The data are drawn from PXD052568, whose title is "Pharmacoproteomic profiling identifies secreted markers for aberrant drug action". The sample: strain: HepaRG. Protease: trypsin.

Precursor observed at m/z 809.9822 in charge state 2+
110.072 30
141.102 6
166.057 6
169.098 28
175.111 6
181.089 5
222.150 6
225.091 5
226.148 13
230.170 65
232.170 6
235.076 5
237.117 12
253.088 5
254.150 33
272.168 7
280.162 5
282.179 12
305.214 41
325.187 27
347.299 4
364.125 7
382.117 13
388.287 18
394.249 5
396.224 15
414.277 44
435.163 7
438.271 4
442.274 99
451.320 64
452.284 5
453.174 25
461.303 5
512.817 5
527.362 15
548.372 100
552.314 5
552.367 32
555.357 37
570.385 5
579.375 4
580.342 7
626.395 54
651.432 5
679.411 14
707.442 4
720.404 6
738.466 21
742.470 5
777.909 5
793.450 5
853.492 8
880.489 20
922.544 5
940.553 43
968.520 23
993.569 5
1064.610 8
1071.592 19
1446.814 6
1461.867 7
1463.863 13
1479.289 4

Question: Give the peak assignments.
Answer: 451.320 is y1 +K[TMTpro] | 548.372 is y2 +P | 679.411 is y3 +M | 793.450 is y4 +N | 880.489 is y5 +S | 993.569 is y6 +L | 1064.610 is y7 +A | 442.274 is b1 +[TMTpro]-H | 555.357 is b2 +I | 626.395 is b3 +A | 940.553 is b6 +LSN | 1071.592 is b7 +M | 580.342 is y8-H2O 2+ | 922.544 is b6-H2O | 414.277 is a1 | 527.362 is a2 | 110.072 is imm(H) | 305.214 is tag ion

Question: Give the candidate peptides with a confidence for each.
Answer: [TMTpro]-HIALSNMPK[TMTpro]
Assignment confidence: 0.99
Could also be: -

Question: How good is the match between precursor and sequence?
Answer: That is an error of -1.4 ppm, since the calculated m/z is 809.9834.

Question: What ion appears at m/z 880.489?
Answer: Assignment for m/z 880.489: y5, i.e. the last 5 residues (SNMPK), charge 1+.

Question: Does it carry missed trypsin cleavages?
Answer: No.

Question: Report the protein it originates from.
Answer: Endoplasmic reticulum aminopeptidase 2 (ERAP2, Q6P179), residues 230 to 238.